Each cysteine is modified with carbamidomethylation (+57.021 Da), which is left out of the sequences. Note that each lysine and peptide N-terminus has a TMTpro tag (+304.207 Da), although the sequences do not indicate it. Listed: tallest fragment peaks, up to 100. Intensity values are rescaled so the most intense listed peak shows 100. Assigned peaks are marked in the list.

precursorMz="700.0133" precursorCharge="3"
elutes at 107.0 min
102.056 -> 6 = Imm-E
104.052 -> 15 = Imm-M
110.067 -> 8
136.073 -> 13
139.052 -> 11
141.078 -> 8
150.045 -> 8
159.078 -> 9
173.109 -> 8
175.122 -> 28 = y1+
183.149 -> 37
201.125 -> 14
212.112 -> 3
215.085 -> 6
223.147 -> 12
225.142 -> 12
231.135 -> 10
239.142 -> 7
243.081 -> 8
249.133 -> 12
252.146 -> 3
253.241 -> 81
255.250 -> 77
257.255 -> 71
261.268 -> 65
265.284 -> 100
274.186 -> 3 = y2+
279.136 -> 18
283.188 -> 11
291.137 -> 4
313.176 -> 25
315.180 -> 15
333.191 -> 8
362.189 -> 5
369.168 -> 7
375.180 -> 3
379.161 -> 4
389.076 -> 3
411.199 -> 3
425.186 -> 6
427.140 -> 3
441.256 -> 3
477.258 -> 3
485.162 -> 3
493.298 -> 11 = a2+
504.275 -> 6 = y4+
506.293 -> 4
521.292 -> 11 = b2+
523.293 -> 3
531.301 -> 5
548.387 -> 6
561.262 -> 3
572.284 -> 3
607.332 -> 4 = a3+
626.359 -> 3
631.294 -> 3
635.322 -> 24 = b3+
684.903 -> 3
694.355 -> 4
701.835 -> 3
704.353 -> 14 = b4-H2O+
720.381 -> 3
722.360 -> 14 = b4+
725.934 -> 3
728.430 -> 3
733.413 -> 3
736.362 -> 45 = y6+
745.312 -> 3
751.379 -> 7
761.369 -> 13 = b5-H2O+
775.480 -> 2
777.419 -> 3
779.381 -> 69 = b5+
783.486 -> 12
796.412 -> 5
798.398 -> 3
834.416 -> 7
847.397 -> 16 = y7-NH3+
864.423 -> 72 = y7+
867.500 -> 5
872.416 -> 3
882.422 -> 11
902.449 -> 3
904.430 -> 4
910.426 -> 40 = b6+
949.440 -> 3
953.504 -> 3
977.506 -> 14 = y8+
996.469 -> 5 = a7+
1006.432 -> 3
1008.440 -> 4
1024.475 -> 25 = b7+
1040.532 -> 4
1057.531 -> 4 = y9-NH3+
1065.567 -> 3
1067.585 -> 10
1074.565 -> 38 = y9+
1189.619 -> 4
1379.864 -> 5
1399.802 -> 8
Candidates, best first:
1. SENSGMNPIQTMTEVR	high
Modifications: only the fixed ones; Elemental formula: C79[13C]7H145N23[15N]2O31S2; Theoretical neutral mass: 2097.0155 Da; Backbone bonds with an ion: 12 of 15; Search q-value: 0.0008; Source protein: T-complex protein 1 subunit epsilon (Cct5, G3H7K5); Protein's organism: Cricetulus griseus; Observed mass: 2097.018 Da

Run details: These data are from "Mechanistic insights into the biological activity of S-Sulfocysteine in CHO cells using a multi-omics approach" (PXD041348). Species of origin: Cricetulus griseus. Experimental condition: run type: fraction series; strain: CHO-K1 GS; material: cells; extract: tryptic peptides, high pH reversed-phase fraction; fraction: fraction 2. Enzyme: trypsin. MS used: timsTOF Pro.